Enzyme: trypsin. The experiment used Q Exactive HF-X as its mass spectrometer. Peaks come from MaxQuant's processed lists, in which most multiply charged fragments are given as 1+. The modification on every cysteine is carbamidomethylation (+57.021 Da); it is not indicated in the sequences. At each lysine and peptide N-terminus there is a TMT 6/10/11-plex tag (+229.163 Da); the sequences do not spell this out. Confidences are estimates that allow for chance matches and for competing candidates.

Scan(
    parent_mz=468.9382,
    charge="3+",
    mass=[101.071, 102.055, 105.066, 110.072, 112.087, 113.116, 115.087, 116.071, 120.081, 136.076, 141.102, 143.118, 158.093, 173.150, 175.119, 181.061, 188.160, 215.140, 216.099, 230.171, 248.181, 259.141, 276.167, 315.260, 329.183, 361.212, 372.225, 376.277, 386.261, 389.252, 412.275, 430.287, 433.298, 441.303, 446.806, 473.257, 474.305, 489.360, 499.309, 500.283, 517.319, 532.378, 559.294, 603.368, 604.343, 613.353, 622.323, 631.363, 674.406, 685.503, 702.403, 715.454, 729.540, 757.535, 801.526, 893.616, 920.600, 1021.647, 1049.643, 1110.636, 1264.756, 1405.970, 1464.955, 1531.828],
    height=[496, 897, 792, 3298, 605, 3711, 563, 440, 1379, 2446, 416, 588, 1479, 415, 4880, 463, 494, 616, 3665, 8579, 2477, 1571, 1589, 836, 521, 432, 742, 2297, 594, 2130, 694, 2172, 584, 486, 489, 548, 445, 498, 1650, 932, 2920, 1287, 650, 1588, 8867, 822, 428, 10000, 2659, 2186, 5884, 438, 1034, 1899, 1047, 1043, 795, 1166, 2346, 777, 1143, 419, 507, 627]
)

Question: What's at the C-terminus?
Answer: Arginine, R.

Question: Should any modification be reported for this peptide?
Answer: No, nothing to report.

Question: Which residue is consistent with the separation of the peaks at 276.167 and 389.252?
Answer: The observed gap, 113.085, agrees with the residue mass of leucine or isoleucine (L/I), 113.084.

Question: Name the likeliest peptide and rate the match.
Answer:
  LSSNAVSQITR - secure

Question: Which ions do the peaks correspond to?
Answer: 175.119 y1, 276.167 y2, 389.252 y3, 604.343 y5, 430.287 b2, 517.319 b3, 631.363 b4, 702.403 b5, 158.093 y1-NH3, 259.141 y2-NH3, 372.225 y3-NH3, 500.283 y4-NH3, 412.275 b2-H2O, 499.309 b3-H2O, 613.353 b4-H2O, 315.260 a1, 603.368 a4, 674.406 a5, 215.140 internal IT, 216.099 internal SQ, 329.183 internal SQI, 101.071 Q immonium, 112.087 R-NH3 immonium, 230.171 cleaved tag

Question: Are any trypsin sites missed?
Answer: No, none.

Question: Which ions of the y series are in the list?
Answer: y1, y2, y3 and y5.